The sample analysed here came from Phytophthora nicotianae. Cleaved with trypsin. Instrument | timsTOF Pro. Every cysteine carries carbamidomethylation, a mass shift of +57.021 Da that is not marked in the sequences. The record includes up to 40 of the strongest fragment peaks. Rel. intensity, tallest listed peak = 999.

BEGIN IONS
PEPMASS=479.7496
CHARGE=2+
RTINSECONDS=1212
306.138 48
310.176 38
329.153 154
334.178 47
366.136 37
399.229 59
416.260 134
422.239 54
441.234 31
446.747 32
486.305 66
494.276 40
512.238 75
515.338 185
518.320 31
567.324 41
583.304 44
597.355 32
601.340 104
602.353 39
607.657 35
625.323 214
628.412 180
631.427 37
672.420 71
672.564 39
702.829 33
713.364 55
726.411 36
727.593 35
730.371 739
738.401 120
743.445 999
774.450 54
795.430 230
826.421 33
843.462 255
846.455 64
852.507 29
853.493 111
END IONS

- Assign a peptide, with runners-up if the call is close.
    YGLISDYK (confidence 99%)

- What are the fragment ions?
  310.176: y2 +YK
512.238: y4 +SD
625.323: y5 +I
738.401: y6 +L
795.430: y7 +G
334.178: b3 +YGL

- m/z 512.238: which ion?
  m/z 512.238 is identified as y4, representing the last 4 residues (SDYK), charge 1+.

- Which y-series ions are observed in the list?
  y2, y4, y5, y6 and y7.